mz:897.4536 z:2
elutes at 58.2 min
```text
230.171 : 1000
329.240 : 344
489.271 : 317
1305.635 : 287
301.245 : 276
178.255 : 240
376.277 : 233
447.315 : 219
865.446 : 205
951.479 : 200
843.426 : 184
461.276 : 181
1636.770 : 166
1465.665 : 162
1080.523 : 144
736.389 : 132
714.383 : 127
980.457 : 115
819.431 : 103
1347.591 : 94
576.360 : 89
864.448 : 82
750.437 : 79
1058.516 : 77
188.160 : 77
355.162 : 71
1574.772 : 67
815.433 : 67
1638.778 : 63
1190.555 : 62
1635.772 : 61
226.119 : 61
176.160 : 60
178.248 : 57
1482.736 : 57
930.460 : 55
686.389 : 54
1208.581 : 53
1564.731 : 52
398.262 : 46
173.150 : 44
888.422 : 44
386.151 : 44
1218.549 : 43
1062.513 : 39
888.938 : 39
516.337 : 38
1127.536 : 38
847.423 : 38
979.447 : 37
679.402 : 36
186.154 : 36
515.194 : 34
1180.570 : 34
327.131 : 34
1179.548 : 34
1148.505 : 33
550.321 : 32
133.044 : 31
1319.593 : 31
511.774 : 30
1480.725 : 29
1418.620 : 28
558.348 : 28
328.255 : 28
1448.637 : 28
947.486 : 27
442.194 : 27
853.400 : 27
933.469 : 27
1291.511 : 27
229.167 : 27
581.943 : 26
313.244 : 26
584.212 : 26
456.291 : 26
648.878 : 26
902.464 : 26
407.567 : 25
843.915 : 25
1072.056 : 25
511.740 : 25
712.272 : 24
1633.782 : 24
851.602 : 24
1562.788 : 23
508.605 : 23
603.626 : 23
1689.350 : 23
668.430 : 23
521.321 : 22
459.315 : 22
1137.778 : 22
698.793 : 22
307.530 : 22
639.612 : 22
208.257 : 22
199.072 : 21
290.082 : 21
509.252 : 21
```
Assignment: [+229.1629]-VC[+57.0215]PQESQC[+57.0215]EAK[+229.1629]
P(correct): 0.99
PTMs: a TMT 6/10/11-plex tag on the N-terminus, carbamidomethylation on C2, carbamidomethylation on C8 and a TMT 6/10/11-plex tag on K11; Molecular formula: C68[13C]8H126N18[15N]2O25S2; Precursor mass error: +4.1 ppm; Bond coverage: 10 of 10; Protein's organism: Desulfitobacterium hafniense; Observed mass: 1792.893 Da; Stretches of unproven order: none
Explained peaks:
ion	m/z
y(1)	376.277
y(2)	447.315
y(3)	576.360
y(4)	736.389
y(5)	864.448
y(6)	951.479
y(7)	1080.523
y(8)	1208.581
y(9)	1305.635
y(10)	1465.665
b(1)	329.240
b(2)	489.271
b(4)	714.383
b(5)	843.426
b(6)	930.460
b(7)	1058.516
b(8)	1218.549
b(9)	1347.591
b(10)	1418.620
y(3)-H2O	558.348
y(5)-NH3	847.423
y(6)-H2O	933.469
y(7)-H2O	1062.513
y(10)-NH3	1448.637
a(1)	301.245
a(2)	461.276
a(4)	686.389
a(5)	815.433
a(6)	902.464
a(8)	1190.555
a(9)	1319.593
parent-NH3^2+	888.938
internal-PQ	226.119
internal-C[+57.0215]E	290.082
internal-PQE	355.162
internal-C[+57.0215]PQ	386.151
internal-PQES	442.194
internal-C[+57.0215]PQE	515.194
immonium C(cam)	133.044
intact tag	230.171

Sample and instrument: The sample material stems from Desulfitobacterium hafniense DCB-2. Conditions of this sample: strain: DCB-2; material: cells; extract: OFF-Gel peptide fraction; fraction: 01. The protease used was trypsin. Acquisition details: instrument Orbitrap Fusion Lumos, fragmentation HCD.